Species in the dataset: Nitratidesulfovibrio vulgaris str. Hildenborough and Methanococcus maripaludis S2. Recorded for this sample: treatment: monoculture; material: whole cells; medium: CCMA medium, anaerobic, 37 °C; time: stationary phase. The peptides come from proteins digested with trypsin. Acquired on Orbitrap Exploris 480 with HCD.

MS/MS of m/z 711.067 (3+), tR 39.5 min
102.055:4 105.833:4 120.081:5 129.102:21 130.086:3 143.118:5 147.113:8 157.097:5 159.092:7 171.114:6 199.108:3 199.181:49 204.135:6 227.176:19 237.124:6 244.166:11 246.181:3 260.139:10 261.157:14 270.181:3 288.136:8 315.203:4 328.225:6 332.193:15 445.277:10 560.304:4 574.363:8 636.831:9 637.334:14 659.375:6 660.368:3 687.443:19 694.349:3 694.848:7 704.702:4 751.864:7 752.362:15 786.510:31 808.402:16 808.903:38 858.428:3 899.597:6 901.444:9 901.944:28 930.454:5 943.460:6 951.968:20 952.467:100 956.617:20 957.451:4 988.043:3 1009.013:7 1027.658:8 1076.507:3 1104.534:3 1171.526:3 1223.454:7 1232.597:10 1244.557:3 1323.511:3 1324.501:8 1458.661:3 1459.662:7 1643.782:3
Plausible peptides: {"GVIDKNGFGSEAGIVLNTLVK": "almost certain"}
Modified residues: none
Chemical formula: C95H159N25O30
Calculated monoisotopic mass: 2130.1685 Da
Share of listed intensity explained: 23%
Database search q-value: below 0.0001
Protein: DNA-directed RNA polymerase subunit Rpo1N (rpoA1, Q6LXI8)
Position in protein: 605-625
Organism: Methanococcus maripaludis
Observed mass: 2130.179 Da
Stretches of unproven order: G1-V2, D4-E11, N17-L19
Peaks accounted for: imm E (102.06), imm F (120.08), a2 (129.10), y1-NH3 (130.09), y1 (147.11), b2 (157.10), y2 (246.18), b3 (270.18), y5 (574.36), y6 (687.44), y7 (786.51), y8 (899.60), y9 (956.62), y19²⁺ (988.04), y10 (1027.66), b11 (1104.53), b13 (1232.60)
Probably co-isolated: LITWLDDLRNDDVDIAGGK, charge 3, m/z 710.37; its peaks: y2 (204.14), b2 (227.18), y3 (261.16), b3 (328.23), y4 (332.19), y5 (445.28), y6 (560.30), y7 (659.38)